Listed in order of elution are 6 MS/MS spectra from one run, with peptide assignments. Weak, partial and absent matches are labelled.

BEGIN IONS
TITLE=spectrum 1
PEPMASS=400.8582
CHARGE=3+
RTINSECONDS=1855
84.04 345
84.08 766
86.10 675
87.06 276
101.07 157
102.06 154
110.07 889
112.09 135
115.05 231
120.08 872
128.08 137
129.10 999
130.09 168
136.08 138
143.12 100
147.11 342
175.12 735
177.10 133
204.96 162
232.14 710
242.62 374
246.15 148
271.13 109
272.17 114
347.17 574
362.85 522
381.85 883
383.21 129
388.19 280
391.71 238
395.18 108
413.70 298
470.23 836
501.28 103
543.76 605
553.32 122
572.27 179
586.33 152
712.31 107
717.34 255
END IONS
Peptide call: GGFGR(me)GGGGHDGR
ID confidence: fairly high
Close rivals: none close
Fragment annotation:
a2	87.06
immonium H	110.07
immonium R-17	112.09
b2	115.05
immonium F	120.08
y1	175.12
y2	232.14
y4^2	242.62
y5^2	271.13
y3	347.17
y11^3	362.85
y12^3	381.85
precursor-17^3	395.18
y10^2	470.23
y11^2	543.76
y12^2	572.27
y8	712.31
b9	717.34

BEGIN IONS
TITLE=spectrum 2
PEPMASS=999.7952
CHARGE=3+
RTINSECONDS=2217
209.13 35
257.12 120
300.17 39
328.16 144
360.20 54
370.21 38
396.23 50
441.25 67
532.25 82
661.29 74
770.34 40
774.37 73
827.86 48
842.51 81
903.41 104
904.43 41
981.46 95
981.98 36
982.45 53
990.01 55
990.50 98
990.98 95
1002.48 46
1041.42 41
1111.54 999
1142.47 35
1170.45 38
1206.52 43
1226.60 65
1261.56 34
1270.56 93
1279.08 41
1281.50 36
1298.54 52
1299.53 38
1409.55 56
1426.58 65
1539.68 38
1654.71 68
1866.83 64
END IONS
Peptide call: AANALQQENSENESH(ox)SGVLVELEGDNAR
ID confidence: very low
Close rivals: none close
Fragment annotation:
b3	257.12
a4	300.17
b4	328.16
y3	360.20
int(LQQ)	370.21
b5	441.25
y5	532.25
y6	661.29
y7	774.37
y8	903.41
y9	1002.48
y22-17^2	1206.52
b12	1270.56
y23^2	1279.08

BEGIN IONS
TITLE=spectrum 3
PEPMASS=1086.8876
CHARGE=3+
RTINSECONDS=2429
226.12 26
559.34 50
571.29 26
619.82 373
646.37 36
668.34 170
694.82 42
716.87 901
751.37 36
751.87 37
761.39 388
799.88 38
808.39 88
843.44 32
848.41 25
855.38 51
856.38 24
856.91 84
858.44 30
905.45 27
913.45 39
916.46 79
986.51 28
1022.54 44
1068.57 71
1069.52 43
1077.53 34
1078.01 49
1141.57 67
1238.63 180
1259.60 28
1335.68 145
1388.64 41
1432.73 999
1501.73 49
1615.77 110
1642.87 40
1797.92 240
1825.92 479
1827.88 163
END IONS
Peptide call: GRGVYLDPQSGEELNPIPPPPQPYQQQPR as its M+1 isotope
ID confidence: high
Close rivals: none close
Fragment annotation:
int(PQ)	226.12
y9^2	571.29
y10^2	619.82
b6	646.37
y11^2	668.34
b13^2	694.82
y12^2	716.87
b14^2	751.37
b14^2 M+1	751.87
b7	761.39
b15-17^2	799.88
b15^2	808.39
b16-17^2	848.41
b16^2	856.91
b8	858.44
b17^2	913.45
y7	916.46
b9	986.51
y9	1141.57
y10	1238.63
b12	1259.60
y11	1335.68
b13	1388.64
y12	1432.73
b14	1501.73
b15	1615.77
y14	1642.87
a17	1797.92
b17	1825.92

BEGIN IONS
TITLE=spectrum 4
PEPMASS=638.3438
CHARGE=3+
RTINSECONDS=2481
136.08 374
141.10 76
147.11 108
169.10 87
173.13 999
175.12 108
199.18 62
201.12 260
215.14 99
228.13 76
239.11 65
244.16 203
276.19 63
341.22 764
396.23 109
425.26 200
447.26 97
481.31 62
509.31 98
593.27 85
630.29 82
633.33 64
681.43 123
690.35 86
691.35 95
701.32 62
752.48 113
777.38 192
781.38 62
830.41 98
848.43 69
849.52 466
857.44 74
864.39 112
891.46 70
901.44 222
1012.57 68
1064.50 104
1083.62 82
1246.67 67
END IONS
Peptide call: SIEVTH(ox)FAYPALNLPPK
ID confidence: medium
Close rivals: none close
Fragment annotation:
immonium Y	136.08
int(PA-28)	141.10
y1	147.11
int(PA)	169.10
a2	173.13
b2	201.12
int(LN)	228.13
y2	244.16
y3	341.22
int(PALN)	396.23
y8^2	425.26
int(PALNL)	509.31
y6	681.43
b7	830.41
y15-17^2	848.43
y8	849.52
b8	901.44
y9	1012.57
b9	1064.50
y10	1083.62

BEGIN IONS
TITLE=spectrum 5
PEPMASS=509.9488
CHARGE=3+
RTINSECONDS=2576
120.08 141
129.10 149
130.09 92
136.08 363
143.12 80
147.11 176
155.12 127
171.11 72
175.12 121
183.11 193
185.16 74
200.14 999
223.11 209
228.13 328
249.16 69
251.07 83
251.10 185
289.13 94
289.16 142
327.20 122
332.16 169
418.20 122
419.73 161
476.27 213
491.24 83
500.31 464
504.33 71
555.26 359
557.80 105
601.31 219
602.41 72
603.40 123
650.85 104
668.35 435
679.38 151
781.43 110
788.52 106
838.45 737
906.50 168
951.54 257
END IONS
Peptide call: NLVSYLGILHENR
ID confidence: high
Close rivals: none close
Fragment annotation:
immonium Y	136.08
int(LG-28)	143.12
int(LG)	171.11
y1	175.12
a2	200.14
int(SY-28)	223.11
b2	228.13
int(SY)	251.10
y2	289.16
b3	327.20
y3	418.20
y7^2	419.73
y8^2	476.27
y4	555.26
y9^2	557.80
y10^2	601.31
y11^2	650.85
y5	668.35
y6	781.43
y7	838.45
y8	951.54

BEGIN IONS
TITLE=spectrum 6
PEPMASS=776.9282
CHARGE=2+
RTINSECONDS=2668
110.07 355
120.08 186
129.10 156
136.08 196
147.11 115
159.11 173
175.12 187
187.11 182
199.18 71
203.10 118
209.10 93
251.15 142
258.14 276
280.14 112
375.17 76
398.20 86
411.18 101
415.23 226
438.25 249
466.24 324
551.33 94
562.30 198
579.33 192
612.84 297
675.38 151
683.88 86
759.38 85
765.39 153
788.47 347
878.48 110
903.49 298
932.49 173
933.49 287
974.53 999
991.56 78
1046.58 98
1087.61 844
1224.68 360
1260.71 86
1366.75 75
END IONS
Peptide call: SVAAHLADIIFPE(me)R
ID confidence: fairly high
Close rivals: none close
Fragment annotation:
immonium H	110.07
immonium F	120.08
a2	159.11
y1	175.12
b2	187.11
int(AH)	209.10
int(HL)	251.15
b3	258.14
int(AAH)	280.14
y3-17	398.20
y3	415.23
a5	438.25
b5	466.24
a6	551.33
y4	562.30
b6	579.33
y10^2	612.84
y5	675.38
y12^2	683.88
b8	765.39
y6	788.47
b9	878.48
y7	903.49
y8	974.53
b10	991.56
y9	1087.61
y10	1224.68
y12	1366.75

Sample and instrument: For digestion, trypsin was used. Spectra from Orbitrap Fusion, fragmentation method HCD.